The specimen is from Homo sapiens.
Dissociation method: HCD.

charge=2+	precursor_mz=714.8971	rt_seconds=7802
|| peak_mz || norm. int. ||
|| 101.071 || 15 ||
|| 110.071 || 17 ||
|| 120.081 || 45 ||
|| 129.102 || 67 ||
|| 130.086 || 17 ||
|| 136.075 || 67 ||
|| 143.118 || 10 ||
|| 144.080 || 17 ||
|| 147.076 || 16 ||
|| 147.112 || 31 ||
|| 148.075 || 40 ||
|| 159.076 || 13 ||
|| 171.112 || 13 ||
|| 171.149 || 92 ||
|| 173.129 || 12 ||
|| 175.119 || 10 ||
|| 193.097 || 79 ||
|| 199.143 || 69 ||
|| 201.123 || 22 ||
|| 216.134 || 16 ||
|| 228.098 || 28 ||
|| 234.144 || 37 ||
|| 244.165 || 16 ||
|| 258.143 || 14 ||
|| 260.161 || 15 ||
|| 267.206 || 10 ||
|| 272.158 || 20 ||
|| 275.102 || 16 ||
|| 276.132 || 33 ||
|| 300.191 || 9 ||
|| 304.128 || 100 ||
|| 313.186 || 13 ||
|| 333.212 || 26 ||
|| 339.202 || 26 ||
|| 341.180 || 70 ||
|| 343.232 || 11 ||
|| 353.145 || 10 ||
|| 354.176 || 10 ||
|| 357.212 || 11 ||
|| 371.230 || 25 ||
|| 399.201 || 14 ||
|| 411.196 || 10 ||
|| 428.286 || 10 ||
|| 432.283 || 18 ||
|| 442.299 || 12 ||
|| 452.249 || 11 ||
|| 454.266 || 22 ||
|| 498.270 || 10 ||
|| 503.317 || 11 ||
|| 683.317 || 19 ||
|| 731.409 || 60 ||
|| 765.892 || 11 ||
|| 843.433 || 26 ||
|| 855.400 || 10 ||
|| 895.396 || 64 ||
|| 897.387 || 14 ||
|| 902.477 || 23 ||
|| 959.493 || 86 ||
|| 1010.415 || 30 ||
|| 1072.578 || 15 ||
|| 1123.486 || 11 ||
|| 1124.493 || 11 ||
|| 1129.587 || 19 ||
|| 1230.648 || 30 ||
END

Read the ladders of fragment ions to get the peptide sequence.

The neutral mass of the precursor (m/z 714.8971, 2+) is 1427.780 Da.

Reading from the C-terminal end, the y series starts at water plus a proton (19.018):
y1 147.112: +128.094 = K
y2 234.144: +87.032 = S
y3 333.212: +99.068 = V
y4 432.283: +99.071 = V
y5 503.317: +71.034 = A
y7 731.409: +228.092 = a gap that fits D + L/I, or E + V, or M + P, or N + N (order open)
y9 902.477: +171.068 = a gap that fits G + N (order open)
y10 959.493: +57.016 = G
y11 1072.578: +113.085 = L/I
y13 1230.648: +158.070 = a gap that fits A + S, or G + T (order open)
Going from the last y ion to the whole peptide (MH+): 198.14 = a mass that would fit V + V

b ions, from the N-terminus, starting at a proton (1.007):
b2 199.143: +198.136 = a mass that would fit V + V
b3 300.191: +101.048 = T
b4 357.212: +57.021 = G

Reading, N- to C-terminus: {198.136}TGLG{171.068}{228.092}AVVSK (unresolved stretches are given as masses). L = Leu or Ile.

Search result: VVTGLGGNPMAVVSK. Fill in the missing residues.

- VV: calculated 198.137, observed 198.136
- GN: calculated 171.064, observed 171.068
- PM: calculated 228.093, observed 228.092
Its calculated mass is 1427.781 Da, and the precursor gives 1427.780.

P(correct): 99%
What each peak is: 171.149 a(2), 959.493 y(10), 199.143 b(2), 129.102 y(1)-H2O, 731.409 y(7), 234.144 y(2), 147.112 y(1), 1230.648 y(13), 339.202 b(4)-H2O, 333.212 y(3), 371.230 int(VTGL), 902.477 y(9), 272.158 int(TGL), 432.283 y(4), 130.086 y(1)-NH3, 216.134 y(2)-H2O, 1072.578 y(11), 258.143 int(VTG), 503.317 y(5), 357.212 b(4), 498.270 int(PMAVV), 300.191 b(3)